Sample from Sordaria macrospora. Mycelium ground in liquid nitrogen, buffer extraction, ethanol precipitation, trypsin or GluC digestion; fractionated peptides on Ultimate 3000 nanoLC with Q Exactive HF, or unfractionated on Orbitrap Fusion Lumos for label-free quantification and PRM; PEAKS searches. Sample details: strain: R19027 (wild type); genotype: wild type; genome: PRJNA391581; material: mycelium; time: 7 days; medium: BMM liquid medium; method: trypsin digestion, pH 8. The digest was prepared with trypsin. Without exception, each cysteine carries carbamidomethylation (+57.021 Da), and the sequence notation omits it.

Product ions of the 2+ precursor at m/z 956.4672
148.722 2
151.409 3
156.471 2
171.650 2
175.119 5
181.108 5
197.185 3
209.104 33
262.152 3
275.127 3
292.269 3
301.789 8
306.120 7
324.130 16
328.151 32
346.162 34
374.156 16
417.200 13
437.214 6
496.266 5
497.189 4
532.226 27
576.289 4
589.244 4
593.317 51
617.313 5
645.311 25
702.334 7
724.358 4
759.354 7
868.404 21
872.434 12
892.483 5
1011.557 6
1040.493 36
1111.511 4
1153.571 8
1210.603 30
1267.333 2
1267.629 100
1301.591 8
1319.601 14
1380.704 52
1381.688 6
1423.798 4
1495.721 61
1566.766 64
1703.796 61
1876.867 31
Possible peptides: {"AHHADIGGITAGSMPPHSR": 0.99}
Modifications: none
Molecular formula: C80H126N28O25S
Calculated monoisotopic mass: 1910.9170 Da
Matched intensity: 80%
Backbone bonds with an ion: 14 of 18
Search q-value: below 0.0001
From protein: 5-oxoprolinase (SMACR_03136, A0A8S8ZXX1)
Species: Sordaria macrospora
Labelled peaks: 175.12: y1 | 181.11: a2 | 209.10: b2 | 262.15: y2 | 275.13: internal HH | 324.13: internal HAD | 328.15: b3-H2O | 346.16: b3 | 417.20: b4 | 437.21: internal HADI | 496.27: y4 | 532.23: b5 | 576.29: y5-NH3 | 593.32: y5 | 617.31: a6 | 645.31: b6 | 702.33: b7 | 724.36: y6 | 759.35: b8 | 868.40: y8 | 872.43: b9 | 1040.49: y10 | 1153.57: y11 | 1210.60: y12 | 1267.63: y13 | 1301.59: b14-H2O | 1319.60: b14 | 1380.70: y14 | 1495.72: y15 | 1566.77: y16